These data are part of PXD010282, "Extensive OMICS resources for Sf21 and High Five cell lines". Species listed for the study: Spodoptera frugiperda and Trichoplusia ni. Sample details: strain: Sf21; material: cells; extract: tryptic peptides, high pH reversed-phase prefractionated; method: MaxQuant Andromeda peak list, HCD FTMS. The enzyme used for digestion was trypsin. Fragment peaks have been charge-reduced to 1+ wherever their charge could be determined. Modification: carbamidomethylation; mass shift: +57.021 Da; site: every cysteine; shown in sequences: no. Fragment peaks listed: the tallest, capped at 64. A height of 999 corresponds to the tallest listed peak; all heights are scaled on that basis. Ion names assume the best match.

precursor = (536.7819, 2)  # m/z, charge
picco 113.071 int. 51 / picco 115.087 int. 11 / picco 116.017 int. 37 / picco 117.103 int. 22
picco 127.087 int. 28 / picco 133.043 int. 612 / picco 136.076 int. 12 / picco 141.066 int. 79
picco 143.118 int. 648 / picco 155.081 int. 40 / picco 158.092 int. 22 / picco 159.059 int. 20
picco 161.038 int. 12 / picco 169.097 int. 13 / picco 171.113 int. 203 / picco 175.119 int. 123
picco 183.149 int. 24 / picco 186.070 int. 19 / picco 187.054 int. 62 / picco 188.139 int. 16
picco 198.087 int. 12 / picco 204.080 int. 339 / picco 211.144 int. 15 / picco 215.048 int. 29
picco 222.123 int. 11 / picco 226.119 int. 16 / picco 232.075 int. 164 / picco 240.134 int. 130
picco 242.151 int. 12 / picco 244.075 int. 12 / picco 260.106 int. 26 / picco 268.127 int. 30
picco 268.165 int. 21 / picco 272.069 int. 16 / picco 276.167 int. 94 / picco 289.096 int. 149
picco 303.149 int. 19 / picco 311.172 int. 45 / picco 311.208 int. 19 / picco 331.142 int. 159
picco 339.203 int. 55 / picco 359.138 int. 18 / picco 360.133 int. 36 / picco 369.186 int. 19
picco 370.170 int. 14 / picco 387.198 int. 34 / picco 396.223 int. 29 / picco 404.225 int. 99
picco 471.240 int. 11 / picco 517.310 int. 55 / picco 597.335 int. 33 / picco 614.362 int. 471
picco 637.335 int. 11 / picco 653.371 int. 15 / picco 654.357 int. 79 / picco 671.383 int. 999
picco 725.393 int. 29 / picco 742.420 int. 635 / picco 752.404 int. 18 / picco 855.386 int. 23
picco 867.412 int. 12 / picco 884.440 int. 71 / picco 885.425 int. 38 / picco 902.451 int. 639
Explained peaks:
175.12 → y1 +R
276.17 → y2 +T
404.23 → y3 +Q
517.31 → y4 +L
614.36 → y5 +P
671.38 → y6 +G
742.42 → y7 +A
902.45 → y8 +C
171.11 → b2 +AV
331.14 → b3 +C
158.09 → y1-NH3
387.20 → y3-NH3
597.34 → y5-NH3
653.37 → y6-H2O
654.36 → y6-NH3
725.39 → y7-NH3
884.44 → y8-H2O
885.43 → y8-NH3
143.12 → a2
303.15 → a3
127.09 → internal GP-CO
155.08 → internal GP
183.15 → internal PL-CO
204.08 → internal CA-CO
211.14 → internal PL
226.12 → internal AGP
232.08 → internal CA
242.15 → internal LQ
260.11 → internal VC
268.17 → internal GPL
289.10 → internal CAG
339.20 → internal PLQ
396.22 → internal GPLQ
133.04 → immonium C(cam)
Call: AVCAGPLQTR - 99%
Modified residues: only the fixed ones | Molecular formula: C44H77N15O14S | Error: -0.2 ppm | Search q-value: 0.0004 | Observed mass: 1071.549 Da | Order taken from the database: A1-V2